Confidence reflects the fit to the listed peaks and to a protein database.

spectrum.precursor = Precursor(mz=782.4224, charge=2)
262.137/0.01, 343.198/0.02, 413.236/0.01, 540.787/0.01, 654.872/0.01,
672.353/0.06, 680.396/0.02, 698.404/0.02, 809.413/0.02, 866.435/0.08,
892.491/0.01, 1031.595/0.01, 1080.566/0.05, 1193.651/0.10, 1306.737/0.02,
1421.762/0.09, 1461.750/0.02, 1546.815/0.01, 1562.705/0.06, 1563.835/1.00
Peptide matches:
1) AADIIK[hydroxyisobutyryl]GHPALEDK - 0.90
Mods: hydroxyisobutyrylation on K6
Theoretical neutral mass: 1562.8304 Da
Precursor error: -0.1 ppm
Explained intensity: 91%
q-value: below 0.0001
Source protein: Choline dehydrogenase, mitochondrial (Chdh, Q8BJ64)
Protein positions: 569-582
Interpreted peaks:
262.137  y2
413.236  int(ADII)
540.787  y9++
672.353  y6
680.396  b6-H2O
698.404  b6
809.413  y7
866.435  y8
892.491  b8
1080.566  y9
1193.651  y10
1306.737  y11
1421.762  y12
1563.835  p

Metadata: Species of origin: Mus musculus. Sample details: material: kidney. The protease used was trypsin. Mass spectrometer: timsTOF Pro. Fragment m/z values are singly charged equivalents where a charge could be assigned, and as recorded otherwise.